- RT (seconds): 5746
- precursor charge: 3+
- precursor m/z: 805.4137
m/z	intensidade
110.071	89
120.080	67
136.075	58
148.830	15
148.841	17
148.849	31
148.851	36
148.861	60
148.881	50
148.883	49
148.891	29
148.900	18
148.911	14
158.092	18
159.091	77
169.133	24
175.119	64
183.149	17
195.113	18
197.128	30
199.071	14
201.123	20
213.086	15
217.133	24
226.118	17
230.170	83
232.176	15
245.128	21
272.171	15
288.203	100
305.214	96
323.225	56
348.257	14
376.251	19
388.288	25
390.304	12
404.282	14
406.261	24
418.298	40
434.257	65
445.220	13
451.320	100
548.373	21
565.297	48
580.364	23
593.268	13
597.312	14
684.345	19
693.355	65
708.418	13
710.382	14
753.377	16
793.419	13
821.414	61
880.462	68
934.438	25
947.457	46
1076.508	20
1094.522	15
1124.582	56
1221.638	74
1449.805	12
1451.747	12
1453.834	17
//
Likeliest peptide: (tmtpro)-EMQQWSVPPFPVSGHDIR 99%
Modifications: a TMTpro tag on the N-terminus
Precursor mass error: +0.8 ppm
Bond coverage: 12 of 17
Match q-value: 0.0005
Protein match: CCA tRNA nucleotidyltransferase 1, mitochondrial (Trnt1, Q8K1J6)
Protein's organism: Mus musculus
Observed mass: 2413.219 Da
Fragment matches:
- immonium H, 110.071
- immonium F, 120.080
- y1-NH3, 158.092
- immonium W, 159.091
- internal VP-CO, 169.133
- y1, 175.119
- internal PP, 195.113
- internal VP, 197.128
- internal PF-CO, 217.133
- internal PF, 245.128
- y2, 288.203
- cleaved tag, 305.214
- a1, 406.261
- b1, 434.257
- b2, 565.297
- internal PVSGHD, 593.268
- y5, 597.312
- y6, 684.345
- b3, 693.355
- a4, 793.419
- b4, 821.414
- y8, 880.462
- b6-H2O, 1076.508
- b6, 1094.522
- y10, 1124.582
- y11, 1221.638

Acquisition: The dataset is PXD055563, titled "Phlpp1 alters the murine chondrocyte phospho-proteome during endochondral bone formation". Sample organism: Mus musculus. Recorded for this sample: material: chondrocytes; extract: total protein (unenriched); fraction: 06. Protease used: trypsin. Instrument: Orbitrap Fusion Lumos.